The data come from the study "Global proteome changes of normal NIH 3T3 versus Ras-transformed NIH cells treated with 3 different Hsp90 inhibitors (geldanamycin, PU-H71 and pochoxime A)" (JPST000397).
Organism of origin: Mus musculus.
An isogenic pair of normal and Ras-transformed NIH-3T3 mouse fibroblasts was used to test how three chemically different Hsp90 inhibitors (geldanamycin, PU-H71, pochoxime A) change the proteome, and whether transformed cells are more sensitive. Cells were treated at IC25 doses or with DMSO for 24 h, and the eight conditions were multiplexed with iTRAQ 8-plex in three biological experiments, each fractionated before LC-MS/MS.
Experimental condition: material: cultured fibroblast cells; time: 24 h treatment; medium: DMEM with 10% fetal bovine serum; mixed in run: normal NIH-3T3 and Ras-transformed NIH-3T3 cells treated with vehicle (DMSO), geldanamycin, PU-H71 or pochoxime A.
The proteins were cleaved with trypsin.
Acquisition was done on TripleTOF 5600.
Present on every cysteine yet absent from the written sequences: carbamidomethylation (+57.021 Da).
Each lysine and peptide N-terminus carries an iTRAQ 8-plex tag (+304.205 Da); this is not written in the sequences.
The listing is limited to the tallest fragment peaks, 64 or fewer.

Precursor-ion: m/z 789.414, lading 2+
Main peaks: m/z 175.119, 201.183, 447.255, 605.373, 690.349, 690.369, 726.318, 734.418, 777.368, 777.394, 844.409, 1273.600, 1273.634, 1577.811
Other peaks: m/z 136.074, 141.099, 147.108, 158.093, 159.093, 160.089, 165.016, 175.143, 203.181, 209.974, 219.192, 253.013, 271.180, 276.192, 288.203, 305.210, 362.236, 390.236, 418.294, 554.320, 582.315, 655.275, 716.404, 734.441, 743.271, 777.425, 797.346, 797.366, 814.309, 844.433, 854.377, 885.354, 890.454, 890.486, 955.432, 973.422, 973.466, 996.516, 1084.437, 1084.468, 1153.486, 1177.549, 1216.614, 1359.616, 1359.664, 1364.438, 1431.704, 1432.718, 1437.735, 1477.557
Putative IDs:
#1 GGYFDEFGIIR (confidence 99%)
PTMs: only the fixed ones; Explained intensity: 24%; Cleavages seen: 7 of 10; Order not fixed by the main ion series: G2-Y3, F4-D5, F7-G8
Assigned peaks:
mz,ion
734.418,y6
844.409,b5
175.119,y1
605.373,y5
973.466,b6
1216.614,y10
362.236,b1
554.320,a3
996.516,y8
1177.549,b8
305.210,cleaved tag
716.404,y6-18
582.315,b3
136.074,imm. Y
271.180,y2-17
288.203,y2
158.093,y1-17
955.432,b6-18